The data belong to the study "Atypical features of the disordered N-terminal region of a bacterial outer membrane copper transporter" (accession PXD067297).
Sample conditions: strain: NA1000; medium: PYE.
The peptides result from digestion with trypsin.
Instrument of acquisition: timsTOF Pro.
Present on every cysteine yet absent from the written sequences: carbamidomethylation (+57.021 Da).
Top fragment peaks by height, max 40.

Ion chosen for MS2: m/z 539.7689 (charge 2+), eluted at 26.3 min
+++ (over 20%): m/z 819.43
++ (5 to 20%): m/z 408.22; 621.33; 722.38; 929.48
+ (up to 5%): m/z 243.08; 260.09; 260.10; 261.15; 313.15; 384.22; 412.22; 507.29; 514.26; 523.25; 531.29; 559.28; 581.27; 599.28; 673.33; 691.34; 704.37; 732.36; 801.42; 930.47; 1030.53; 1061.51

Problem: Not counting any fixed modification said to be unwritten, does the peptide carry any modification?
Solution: None to report.

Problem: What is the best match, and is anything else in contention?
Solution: MQPTNVFGGK (prob. 99%)

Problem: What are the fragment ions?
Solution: 819.43 -> y8, 408.22 -> y4, 722.38 -> y7, 621.33 -> y6, 929.48 -> y9-H2O, 801.42 -> y8-H2O, 412.22 -> int(PTNV), 260.10 -> b2, 559.28 -> int(PTNVF), 930.47 -> y9-NH3, 507.29 -> y5, 313.15 -> int(PTN), 243.08 -> b2-NH3, 261.15 -> y3, 704.37 -> y7-H2O

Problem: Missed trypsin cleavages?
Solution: The peptide contains none.

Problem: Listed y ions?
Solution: y3, y4, y5, y6, y7 and y8.

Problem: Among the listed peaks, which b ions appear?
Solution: b2.

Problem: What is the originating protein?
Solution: TonB-dependent receptor (CCNA_00210, A0A0H3C4Q2), residues 429 to 438.